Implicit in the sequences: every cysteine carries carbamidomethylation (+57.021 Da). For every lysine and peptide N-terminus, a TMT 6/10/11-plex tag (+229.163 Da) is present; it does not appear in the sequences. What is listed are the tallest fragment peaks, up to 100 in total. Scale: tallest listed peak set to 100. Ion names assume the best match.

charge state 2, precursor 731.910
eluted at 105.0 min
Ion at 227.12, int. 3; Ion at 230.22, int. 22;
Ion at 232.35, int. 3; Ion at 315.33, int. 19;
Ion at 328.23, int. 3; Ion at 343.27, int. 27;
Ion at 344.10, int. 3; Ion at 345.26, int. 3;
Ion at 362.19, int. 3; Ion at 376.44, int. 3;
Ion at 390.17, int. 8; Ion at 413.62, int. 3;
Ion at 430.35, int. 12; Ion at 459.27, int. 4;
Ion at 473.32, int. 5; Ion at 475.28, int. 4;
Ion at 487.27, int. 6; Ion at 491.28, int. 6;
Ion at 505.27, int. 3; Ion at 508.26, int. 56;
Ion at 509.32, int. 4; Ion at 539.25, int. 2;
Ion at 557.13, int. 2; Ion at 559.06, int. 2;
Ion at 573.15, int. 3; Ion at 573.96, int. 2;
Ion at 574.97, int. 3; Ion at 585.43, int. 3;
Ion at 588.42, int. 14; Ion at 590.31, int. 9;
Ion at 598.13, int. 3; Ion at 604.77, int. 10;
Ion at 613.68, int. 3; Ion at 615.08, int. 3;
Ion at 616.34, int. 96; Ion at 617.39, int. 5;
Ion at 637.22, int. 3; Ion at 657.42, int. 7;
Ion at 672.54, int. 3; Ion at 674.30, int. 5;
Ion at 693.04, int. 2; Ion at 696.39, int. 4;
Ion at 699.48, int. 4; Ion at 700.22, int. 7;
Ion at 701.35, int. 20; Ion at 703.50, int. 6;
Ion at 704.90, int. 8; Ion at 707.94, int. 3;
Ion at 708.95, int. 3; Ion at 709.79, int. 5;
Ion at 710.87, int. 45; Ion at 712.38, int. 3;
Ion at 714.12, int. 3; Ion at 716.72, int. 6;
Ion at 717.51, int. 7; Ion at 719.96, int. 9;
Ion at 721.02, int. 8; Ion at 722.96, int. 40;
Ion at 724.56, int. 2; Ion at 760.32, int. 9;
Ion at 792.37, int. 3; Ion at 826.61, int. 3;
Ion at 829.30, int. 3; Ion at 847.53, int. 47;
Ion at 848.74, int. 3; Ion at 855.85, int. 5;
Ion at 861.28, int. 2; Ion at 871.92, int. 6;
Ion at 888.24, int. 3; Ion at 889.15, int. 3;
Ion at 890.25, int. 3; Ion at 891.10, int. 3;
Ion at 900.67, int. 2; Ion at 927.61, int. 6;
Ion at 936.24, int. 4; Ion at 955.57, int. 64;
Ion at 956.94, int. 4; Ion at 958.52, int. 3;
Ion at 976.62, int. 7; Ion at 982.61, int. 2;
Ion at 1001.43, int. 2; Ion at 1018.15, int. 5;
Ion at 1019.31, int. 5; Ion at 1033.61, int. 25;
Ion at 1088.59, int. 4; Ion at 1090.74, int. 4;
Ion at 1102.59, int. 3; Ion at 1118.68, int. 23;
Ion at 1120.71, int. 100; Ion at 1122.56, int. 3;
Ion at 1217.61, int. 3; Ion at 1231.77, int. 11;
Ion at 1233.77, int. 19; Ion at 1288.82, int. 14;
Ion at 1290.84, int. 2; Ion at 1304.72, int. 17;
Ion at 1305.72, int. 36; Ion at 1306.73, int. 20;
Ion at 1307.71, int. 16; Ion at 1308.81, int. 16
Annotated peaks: y2 +GR = 232.35; y3 +L = 345.26; y4 +Y = 508.26; y7 +LPE = 847.53; y8 +E = 976.62; y9 +G = 1033.61; y10 +S = 1120.71; b1 +I = 343.27; b2 +S = 430.35; b3 +G = 487.27; b4 +E = 616.34; b6 +LP = 826.61; b7 +E = 955.57; b8 +Y = 1118.68; b9 +L = 1231.77; b10 +G = 1288.82; y3-NH3 = 328.23; y4-NH3 = 491.28; y6-NH3 = 717.51; y8-H2O = 958.52; y10-H2O = 1102.59; a1 = 315.33; a4 = 588.42; a7 = 927.61; precursor-H2O++ = 722.96; y4 iso1 = 509.32; b4 iso1 = 617.39
Peptide call: ISGELPEYLGR
Certainty: 0.99
PTMs: only the fixed ones | Elemental formula: C63[13C]4H108N15[15N]O20 | Theoretical neutral mass: 1461.8030 Da | Intensity explained: 56% | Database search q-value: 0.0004 | Protein's organism: Paratrimastix pyriformis | Observed mass: 1461.805 Da | Residues the ladder does not order: L5-P6

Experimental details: Derived from Paratrimastix pyriformis. Recorded for this sample: material: cells; tmt channels: differential centrifugation subcellular fractions (LOPIT). The protease here was trypsin. The mass spectrometer used was Orbitrap Fusion, with CID as the fragmentation method. Fragment masses are of low resolution, good to about 0.5 m/z.